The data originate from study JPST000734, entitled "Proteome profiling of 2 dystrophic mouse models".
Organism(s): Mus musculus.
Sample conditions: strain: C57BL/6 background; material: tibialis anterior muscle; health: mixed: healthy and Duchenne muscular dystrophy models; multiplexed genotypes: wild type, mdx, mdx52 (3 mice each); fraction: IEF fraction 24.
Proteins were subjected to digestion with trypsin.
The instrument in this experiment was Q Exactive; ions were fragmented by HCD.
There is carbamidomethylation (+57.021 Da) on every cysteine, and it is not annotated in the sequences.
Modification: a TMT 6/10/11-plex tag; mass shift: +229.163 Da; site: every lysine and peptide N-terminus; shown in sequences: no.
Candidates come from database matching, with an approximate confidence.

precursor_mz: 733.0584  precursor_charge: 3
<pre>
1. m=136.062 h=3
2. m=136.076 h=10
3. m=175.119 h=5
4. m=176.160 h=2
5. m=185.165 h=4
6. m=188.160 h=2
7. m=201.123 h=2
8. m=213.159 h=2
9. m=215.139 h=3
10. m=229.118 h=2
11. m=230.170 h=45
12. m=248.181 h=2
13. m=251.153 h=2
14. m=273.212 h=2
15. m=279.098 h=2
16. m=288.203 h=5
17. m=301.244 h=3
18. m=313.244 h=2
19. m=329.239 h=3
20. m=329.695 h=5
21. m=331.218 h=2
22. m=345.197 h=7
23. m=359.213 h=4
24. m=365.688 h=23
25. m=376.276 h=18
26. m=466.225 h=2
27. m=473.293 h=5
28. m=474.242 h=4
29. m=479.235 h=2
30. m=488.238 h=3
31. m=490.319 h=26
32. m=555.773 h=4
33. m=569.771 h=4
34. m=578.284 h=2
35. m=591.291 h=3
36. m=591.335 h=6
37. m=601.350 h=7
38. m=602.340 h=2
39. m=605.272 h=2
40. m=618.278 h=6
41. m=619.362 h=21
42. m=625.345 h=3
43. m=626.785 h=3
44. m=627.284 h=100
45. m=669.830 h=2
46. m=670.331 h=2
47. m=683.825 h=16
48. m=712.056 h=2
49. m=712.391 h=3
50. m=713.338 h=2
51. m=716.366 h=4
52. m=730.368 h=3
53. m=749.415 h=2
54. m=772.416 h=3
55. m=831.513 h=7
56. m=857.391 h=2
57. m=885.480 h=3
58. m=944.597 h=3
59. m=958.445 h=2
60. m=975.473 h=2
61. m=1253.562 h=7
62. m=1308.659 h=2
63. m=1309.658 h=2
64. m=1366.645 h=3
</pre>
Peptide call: DRNDSGTYDLVLENK (prob. 0.99)
PTMs: only the fixed ones | Chemical formula: C88[13C]8H155N23[15N]2O33 | Precursor mass error: +4.8 ppm | Bonds covered: 10 of 14 | Source protein: Titin (Ttn, A2ASS6) | Taxon: Mus musculus | Measured neutral mass: 2196.153 Da | Termini: one end was not made by the enzyme | Stretches of unproven order: N3-D4, S5-T7, V11-L12
Annotation:
<pre>
1. m=136.062 h=3 = ?
2. m=136.076 h=10 = Imm-Y
3. m=175.119 h=5 = ?
4. m=176.160 h=2 = ?
5. m=185.165 h=4 = internal LV-CO
6. m=188.160 h=2 = ?
7. m=201.123 h=2 = internal DL-CO
8. m=213.159 h=2 = internal LV
9. m=215.139 h=3 = ?
10. m=229.118 h=2 = internal DL
11. m=230.170 h=45 = cleaved tag
12. m=248.181 h=2 = ?
13. m=251.153 h=2 = b2 2+
14. m=273.212 h=2 = ?
15. m=279.098 h=2 = internal YD
16. m=288.203 h=5 = ?
17. m=301.244 h=3 = ?
18. m=313.244 h=2 = ?
19. m=329.239 h=3 = ?
20. m=329.695 h=5 = ?
21. m=331.218 h=2 = ?
22. m=345.197 h=7 = b1
23. m=359.213 h=4 = ?
24. m=365.688 h=23 = b4 2+
25. m=376.276 h=18 = y1
26. m=466.225 h=2 = ?
27. m=473.293 h=5 = y2-NH3
28. m=474.242 h=4 = ?
29. m=479.235 h=2 = b7-H2O 2+
30. m=488.238 h=3 = b7 2+
31. m=490.319 h=26 = y2
32. m=555.773 h=4 = ?
33. m=569.771 h=4 = b8 2+
34. m=578.284 h=2 = ?
35. m=591.291 h=3 = ?
36. m=591.335 h=6 = ?
37. m=601.350 h=7 = y3-H2O
38. m=602.340 h=2 = y3-NH3
39. m=605.272 h=2 = ?
40. m=618.278 h=6 = b9-H2O 2+
41. m=619.362 h=21 = y3
42. m=625.345 h=3 = ?
43. m=626.785 h=3 = ?
44. m=627.284 h=100 = b9 2+
45. m=669.830 h=2 = ?
46. m=670.331 h=2 = ?
47. m=683.825 h=16 = b10 2+
48. m=712.056 h=2 = ?
49. m=712.391 h=3 = ?
50. m=713.338 h=2 = b4-NH3
51. m=716.366 h=4 = ?
52. m=730.368 h=3 = b4
53. m=749.415 h=2 = ?
54. m=772.416 h=3 = ?
55. m=831.513 h=7 = y5
56. m=857.391 h=2 = b6-NH3
57. m=885.480 h=3 = ?
58. m=944.597 h=3 = y6
59. m=958.445 h=2 = b7-NH3
60. m=975.473 h=2 = b7
61. m=1253.562 h=7 = b9
62. m=1308.659 h=2 = ?
63. m=1309.658 h=2 = ?
64. m=1366.645 h=3 = b10
</pre>